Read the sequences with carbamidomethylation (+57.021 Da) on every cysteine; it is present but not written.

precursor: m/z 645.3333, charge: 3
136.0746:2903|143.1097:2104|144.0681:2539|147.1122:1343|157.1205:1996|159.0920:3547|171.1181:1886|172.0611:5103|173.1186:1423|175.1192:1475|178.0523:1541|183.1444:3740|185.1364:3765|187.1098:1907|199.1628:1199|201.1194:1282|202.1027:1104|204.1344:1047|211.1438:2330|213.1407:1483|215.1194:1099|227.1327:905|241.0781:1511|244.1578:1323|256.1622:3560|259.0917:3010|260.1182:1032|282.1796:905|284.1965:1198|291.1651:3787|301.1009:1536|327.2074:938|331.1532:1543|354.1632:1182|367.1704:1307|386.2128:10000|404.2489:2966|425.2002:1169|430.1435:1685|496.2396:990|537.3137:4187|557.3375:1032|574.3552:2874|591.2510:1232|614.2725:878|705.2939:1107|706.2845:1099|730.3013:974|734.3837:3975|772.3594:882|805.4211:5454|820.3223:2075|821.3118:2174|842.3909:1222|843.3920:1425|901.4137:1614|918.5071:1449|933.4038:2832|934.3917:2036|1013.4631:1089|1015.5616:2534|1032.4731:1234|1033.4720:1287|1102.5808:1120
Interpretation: IGVGAM(ox)TWSPLACGIISGK
Match probability: 98%
Modifications: oxidation on M6
Matched intensity: 27%
Cleavages seen: 10 of 18
Protein match: Voltage-gated potassium channel subunit beta-1 (Kcnab1, P63143)
Protein positions: 270-288
Stretches of unproven order: I1-W8, G14-I15
Peak identities: 147.1122 y1, 159.0920 imm. W, 187.1098 y2-NH3, 204.1344 y2, 282.1796 internal PLA, 284.1965 internal GII, 291.1651 y3, 404.2489 y4, 574.3552 y6, 734.3837 y7, 805.4211 y8, 901.4137 b9-H2O, 918.5071 y9, 1015.5616 y10, 1102.5808 y11

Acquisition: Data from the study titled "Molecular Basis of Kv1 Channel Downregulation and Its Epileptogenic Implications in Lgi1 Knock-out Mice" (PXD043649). Derived from Mus musculus. Experimental condition: extract: anti-Kv1.2 immunoprecipitate (CHAPS-solubilised). Enzyme: trypsin. Which instrument? Q Exactive.